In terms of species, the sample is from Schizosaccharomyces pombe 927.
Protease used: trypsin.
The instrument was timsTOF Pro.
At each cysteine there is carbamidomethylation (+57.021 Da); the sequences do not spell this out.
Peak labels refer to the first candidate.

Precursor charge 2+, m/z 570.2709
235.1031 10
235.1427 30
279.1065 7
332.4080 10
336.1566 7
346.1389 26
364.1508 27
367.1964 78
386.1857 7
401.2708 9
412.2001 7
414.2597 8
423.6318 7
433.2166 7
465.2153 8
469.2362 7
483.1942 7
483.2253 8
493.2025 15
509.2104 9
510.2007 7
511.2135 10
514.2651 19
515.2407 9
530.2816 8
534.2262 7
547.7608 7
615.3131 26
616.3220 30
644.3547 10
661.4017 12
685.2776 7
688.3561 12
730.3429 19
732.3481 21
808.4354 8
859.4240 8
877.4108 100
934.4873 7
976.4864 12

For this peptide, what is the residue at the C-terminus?
Lysine, i.e. K.

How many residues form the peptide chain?
Residue count: 9.

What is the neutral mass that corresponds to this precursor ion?
From (m/z − 1.00728) × 2 we get 1138.527 Da.

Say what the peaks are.
235.1427 is a2 | 346.1389 is int(FDT-H2O) | 364.1508 is int(FDT) | 367.1964 is y3 | 514.2651 is y4 | 615.3131 is y5 | 730.3429 is y6 | 877.4108 is y7 | 976.4864 is y8

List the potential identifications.
YVFDTFYGK
Estimated confidence: 0.99
Not ruled out: none